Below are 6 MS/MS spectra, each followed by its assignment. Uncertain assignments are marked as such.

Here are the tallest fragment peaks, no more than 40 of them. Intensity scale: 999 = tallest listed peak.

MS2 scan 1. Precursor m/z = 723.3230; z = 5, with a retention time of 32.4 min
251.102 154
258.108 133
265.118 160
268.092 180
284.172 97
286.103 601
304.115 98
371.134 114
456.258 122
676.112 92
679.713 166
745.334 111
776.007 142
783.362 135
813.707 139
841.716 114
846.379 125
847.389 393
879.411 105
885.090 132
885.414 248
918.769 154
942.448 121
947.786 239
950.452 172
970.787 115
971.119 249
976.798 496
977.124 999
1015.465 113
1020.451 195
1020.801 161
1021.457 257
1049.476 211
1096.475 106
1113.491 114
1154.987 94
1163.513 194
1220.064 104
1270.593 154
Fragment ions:
284.172	y2
456.258	y4
745.334	y6
846.379	y7
1096.475	y9
1163.513	y18++
776.007	y18+++
1220.064	y19++
813.707	y19+++
1270.593	y20++
847.389	y20+++
885.090	y21+++
918.769	y22+++
947.786	y23+++
976.798	y24+++
1020.451	y25+++
1049.476	y26+++
304.115	b3
1154.987	y18-NH3++
286.103	b3-H2O
251.102	int YS
265.118	int TY
977.124	y24+++ isotope
Top candidate: DSTYSMSSTLTLTKDEYERH[Carbamidomethyl]NSYTC[Carbamidomethyl]EATHK (confidence 25%) or DSTYSMSSTLTLTKDEYE[Carbamidomethyl]RHNSYTC[Carbamidomethyl]EATHK (confidence 15%) or DSTYSMSSTLTLTKDE[Carbamidomethyl]YERHNSYTC[Carbamidomethyl]EATHK (confidence 15%) or DSTYSMSSTLTLTK[Carbamidomethyl]DEYERHNSYTC[Carbamidomethyl]EATHK (confidence 10%)
Same sequence; the site is what is uncertain.
Measured neutral mass: 3611.579 Da

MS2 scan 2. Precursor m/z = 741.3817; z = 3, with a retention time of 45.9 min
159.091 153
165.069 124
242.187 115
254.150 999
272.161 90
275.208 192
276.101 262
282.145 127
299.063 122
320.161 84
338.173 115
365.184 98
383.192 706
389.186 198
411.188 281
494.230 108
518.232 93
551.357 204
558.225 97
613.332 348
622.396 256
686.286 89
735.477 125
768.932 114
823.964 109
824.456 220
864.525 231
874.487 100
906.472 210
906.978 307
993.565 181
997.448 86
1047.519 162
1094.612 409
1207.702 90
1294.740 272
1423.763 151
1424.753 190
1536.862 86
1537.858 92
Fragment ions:
275.208	y2
551.357	y4
622.396	y5
735.477	y6
864.525	y7
993.565	y8
1094.612	y9
1207.702	y10
1294.740	y11
1423.763	y12
1536.862	y13
768.932	y13++
906.472	y15++
282.145	b3
411.188	b4
558.225	b5
686.286	b6
823.964	y14-H2O++
824.456	y14-NH3++
494.230	b5-CH4SO
997.448	b9-H2O
254.150	a3
383.192	a4
242.187	int LK
276.101	int M[Oxidation]Q
389.186	int M[Oxidation]QI
518.232	int LEM[Oxidation]Q
906.978	y15++ isotope
1537.858	y13 isotope
Top candidate: AD[Dehydrated]LEM[Oxidation]QIESLTEELAYLKK (confidence 85%)
Monoisotopic mass: 2221.1188 Da; Organism: Homo sapiens; Measured neutral mass: 2221.123 Da; Order not shown by the fragments: A1-L3, Y16-L17

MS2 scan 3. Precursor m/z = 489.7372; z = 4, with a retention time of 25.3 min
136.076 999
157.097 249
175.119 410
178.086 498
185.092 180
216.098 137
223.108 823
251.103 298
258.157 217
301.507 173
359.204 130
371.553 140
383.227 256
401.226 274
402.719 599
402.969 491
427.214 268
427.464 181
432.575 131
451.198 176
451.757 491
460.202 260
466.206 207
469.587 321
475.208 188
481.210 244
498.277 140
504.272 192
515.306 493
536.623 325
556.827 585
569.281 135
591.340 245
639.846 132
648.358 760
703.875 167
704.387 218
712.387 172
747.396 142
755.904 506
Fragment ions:
175.119	y1
515.306	y4
258.157	y4++
383.227	y6++
451.757	y7++
301.507	y7+++
556.827	y9++
371.553	y9+++
427.214	y10+++
569.281	y14+++
251.103	b2
481.210	b12+++
401.226	y3-NH3
498.277	y4-NH3
591.340	y10-H3PO4++
648.358	y11-H3PO4++
712.387	y12-H3PO4++
755.904	y13-H3PO4++
223.108	a2
157.097	int SP-CO
185.092	int SP
216.098	int SQ
136.076	immonium Y
Top candidate: YSPSQNS[Phospho]PIHHIPSRR (confidence 98%)
Monoisotopic mass: 1954.9163 Da; Organism: Homo sapiens; Measured neutral mass: 1954.920 Da; Order not shown by the fragments: Y1-S2, P3-N6, P8-I9, H11-I12, P13-R15

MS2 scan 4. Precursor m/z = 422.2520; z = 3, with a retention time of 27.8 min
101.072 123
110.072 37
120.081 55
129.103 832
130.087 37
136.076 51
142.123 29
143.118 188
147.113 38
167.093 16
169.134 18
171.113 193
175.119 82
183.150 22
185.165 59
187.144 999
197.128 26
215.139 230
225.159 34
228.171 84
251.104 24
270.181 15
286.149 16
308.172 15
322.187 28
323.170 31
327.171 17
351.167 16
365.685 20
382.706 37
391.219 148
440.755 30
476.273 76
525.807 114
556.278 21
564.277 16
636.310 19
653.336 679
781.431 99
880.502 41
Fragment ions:
175.119	y1
653.336	y6
327.171	y6++
781.431	y7
391.219	y7++
880.502	y8
440.755	y8++
476.273	y9++
525.807	y10++
215.139	b2
286.149	y2-NH3
636.310	y6-NH3
382.706	y7-NH3++
197.128	b2-H2O
187.144	a2
143.118	int VA-CO
171.113	int VA
228.171	int VK
270.181	int VAV
323.170	int KPD[Dehydrated]
351.167	int PD[Dehydrated]GV
101.072	immonium Q
Top candidate: TLVAVKPD[Dehydrated]GVQR (confidence 85%)
Monoisotopic mass: 1263.7299 Da; Organism: Homo sapiens; Measured neutral mass: 1263.734 Da; Order not shown by the fragments: T1-L2, P7-Q11

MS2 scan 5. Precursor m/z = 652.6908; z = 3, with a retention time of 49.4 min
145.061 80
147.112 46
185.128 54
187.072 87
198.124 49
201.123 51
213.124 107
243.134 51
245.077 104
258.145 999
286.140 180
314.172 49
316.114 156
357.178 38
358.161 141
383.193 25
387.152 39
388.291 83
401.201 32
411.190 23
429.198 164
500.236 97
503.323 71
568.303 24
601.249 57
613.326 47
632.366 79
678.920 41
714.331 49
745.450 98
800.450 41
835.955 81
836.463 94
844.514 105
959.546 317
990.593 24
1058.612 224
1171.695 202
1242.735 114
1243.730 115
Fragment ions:
147.112	y1
388.291	y3
503.323	y4
632.366	y5
745.450	y6
844.514	y7
959.546	y8
1058.612	y9
1171.695	y10
1242.735	y11
800.450	y14++
835.955	y15++
286.140	b2
357.178	b3
601.249	b5
714.331	b6
145.061	a1
258.145	a2
185.128	int LA
187.072	int AD
243.134	int EL
245.077	int DE
314.172	int ELA
316.114	int ADE
358.161	int DEL
429.198	int LADE
836.463	y15++ isotope
1243.730	y11 isotope
Top candidate: [Carbamidomethyl]-DLADELALVDVIEDKLK (confidence 60%) or D[Carbamidomethyl]LADELALVDVIEDKLK (confidence 10%)
Same sequence; the site is what is uncertain.
Measured neutral mass: 1955.051 Da

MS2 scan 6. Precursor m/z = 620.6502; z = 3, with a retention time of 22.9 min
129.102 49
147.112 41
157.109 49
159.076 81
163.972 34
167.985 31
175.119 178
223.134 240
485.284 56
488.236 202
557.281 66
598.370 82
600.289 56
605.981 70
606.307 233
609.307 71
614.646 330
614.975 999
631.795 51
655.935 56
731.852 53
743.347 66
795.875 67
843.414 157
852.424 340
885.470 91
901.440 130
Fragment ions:
175.119	y1
223.134	y3++
488.236	y7++
631.795	y10++
731.852	y12++
795.875	y13++
852.424	y14++
485.284	b4
598.370	b5
885.470	b8
843.414	b14++
157.109	y1-H2O
557.281	y4-NH3
743.347	y5-NH3
614.646	precursor-H2O+++
614.975	precursor-NH3+++
159.076	int GT
Top candidate: RLQSIGTENTE[Carbamidomethyl]ENRR (confidence 60%) or RLQSIGTENTEE[Carbamidomethyl]NRR (confidence 10%)
Same sequence; the site is what is uncertain.
Measured neutral mass: 1858.929 Da

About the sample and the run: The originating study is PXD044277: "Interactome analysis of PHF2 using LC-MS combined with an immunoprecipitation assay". The specimen is from Homo sapiens. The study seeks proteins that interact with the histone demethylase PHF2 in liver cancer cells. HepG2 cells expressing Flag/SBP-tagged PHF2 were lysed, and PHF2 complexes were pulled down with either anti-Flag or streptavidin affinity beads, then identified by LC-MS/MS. Sample details: strain: HepG2; material: cells; genotype: overexpression of Flag/SBP-tagged PHF2; extract: anti-Flag affinity pull-down; treatment: bait: Flag/SBP-PHF2. Peptides were generated by digestion with trypsin. For these measurements the instrument was Q Exactive and fragmentation was done by HCD.